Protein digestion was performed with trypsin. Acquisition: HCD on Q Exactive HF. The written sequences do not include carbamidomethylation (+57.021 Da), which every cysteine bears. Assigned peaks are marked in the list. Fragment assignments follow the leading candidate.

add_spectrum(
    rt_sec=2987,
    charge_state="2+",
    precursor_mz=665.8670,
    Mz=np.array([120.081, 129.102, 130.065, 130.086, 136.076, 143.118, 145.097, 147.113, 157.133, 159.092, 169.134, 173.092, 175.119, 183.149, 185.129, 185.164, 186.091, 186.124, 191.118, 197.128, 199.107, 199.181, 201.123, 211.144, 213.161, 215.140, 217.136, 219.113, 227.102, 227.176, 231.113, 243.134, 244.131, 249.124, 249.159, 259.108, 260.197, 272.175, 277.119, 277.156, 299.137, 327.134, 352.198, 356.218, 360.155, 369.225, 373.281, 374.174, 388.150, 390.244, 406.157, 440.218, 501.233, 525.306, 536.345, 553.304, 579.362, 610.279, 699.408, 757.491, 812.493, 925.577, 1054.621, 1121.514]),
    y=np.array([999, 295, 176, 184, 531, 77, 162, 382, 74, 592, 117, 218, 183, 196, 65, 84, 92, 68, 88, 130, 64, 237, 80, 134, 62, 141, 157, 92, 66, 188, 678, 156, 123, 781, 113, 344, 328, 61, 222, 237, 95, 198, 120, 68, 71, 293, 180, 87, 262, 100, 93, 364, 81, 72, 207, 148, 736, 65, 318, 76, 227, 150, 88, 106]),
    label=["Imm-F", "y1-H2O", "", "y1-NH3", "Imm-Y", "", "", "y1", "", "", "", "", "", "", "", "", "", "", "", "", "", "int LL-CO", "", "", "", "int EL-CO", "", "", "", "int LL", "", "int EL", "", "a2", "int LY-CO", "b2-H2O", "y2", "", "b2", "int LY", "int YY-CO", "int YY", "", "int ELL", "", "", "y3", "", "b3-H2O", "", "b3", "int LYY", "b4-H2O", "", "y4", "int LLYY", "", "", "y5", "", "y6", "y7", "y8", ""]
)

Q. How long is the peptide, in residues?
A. The peptide has 10 residues.

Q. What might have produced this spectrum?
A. EFELLYYLLK
Confidence in the match: almost certain

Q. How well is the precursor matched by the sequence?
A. The deviation from the calculated m/z of 665.8683 is -1.9 ppm.

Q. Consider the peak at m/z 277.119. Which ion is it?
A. The m/z 277.119 peak is b2, meaning the first 2 residues (EF), charge 1+.

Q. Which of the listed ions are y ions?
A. y1, y2, y3, y4, y5, y6, y7 and y8.

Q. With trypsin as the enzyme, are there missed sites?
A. None.